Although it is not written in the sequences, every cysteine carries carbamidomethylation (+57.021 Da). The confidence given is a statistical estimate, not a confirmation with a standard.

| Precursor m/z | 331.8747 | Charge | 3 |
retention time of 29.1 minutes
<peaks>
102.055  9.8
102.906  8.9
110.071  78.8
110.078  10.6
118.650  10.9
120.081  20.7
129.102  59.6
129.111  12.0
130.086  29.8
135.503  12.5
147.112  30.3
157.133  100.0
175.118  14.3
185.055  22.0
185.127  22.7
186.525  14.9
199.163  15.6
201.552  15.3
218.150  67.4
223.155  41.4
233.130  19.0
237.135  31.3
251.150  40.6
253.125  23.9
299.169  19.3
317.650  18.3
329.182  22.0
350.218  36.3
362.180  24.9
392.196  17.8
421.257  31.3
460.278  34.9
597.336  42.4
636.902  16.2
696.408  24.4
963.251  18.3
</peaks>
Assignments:
y1	147.112
y2	218.150
y4	460.278
y5	597.336
y5++	299.169
y6	696.408
b2	185.127
y1-H2O	129.102
y1-NH3	130.086
y3-H2O	329.182
a2	157.133
int. HL-CO	223.155
int. VH	237.135
int. HL	251.150
int. LVH	350.218
int. ALVH	421.257
Imm-E	102.055
Imm-H	110.071
Peptide: IALVHLEAK - 99%
Modified residues: none
Chemical formula: C46H80N12O12
Theoretical neutral mass: 992.6019 Da
Intensity explained: 71%
Cleavages seen: 6 of 8
Protein match: Mitochondrial import inner membrane translocase subunit TIM21 (TIM21, P53220)
Protein positions: 182-190
Neutral mass: 992.602 Da
Order taken from the database: I1-A2, L6-E7

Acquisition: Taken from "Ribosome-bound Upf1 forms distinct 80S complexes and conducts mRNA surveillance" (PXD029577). Sample species: Saccharomyces cerevisiae. Sample conditions: method: Orbitrap Fusion Lumos, C-terminal FLAG tag dataset. Digest: trypsin.